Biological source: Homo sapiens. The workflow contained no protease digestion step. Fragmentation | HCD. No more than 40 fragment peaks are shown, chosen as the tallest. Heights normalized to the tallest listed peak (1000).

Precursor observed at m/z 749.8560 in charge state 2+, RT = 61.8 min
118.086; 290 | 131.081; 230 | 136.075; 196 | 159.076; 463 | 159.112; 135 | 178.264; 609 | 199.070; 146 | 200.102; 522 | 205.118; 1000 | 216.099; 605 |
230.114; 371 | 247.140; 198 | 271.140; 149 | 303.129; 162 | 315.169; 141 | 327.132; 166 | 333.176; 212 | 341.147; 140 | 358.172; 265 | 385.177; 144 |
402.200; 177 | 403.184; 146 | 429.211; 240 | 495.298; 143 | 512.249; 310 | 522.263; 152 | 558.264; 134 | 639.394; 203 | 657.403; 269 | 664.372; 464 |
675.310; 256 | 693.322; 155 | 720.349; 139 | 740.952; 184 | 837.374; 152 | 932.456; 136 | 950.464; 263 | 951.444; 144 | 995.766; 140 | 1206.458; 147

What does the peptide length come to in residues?
15 residues.

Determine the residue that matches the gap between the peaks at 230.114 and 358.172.
The gap amounts to 128.058; the matching residue is glutamine (Q) at residue mass 128.059.

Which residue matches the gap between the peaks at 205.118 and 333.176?
The gap is 128.058, which matches glutamine (Q), residue mass 128.059.

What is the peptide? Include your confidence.
SAAQATYSGLESQSV, 99%

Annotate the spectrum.
y1+ 118.086, a2+ 131.081, imm. Y 136.075, b2+ 159.076, int. AQ 200.102, y2+ 205.118, int. SQ 216.099, b3+ 230.114, int. AAQ 271.140, int. SQS 303.129, y3-H2O+ 315.169, y3+ 333.176, b4-NH3+ 341.147, b4+ 358.172, y4-H2O+ 402.200, y4-NH3+ 403.184, b5+ 429.211, b6-H2O+ 512.249, b7-H2O+ 675.310, b7+ 693.322, b9+ 837.374, b10-H2O+ 932.456, b10+ 950.464, y9-H2O+ 951.444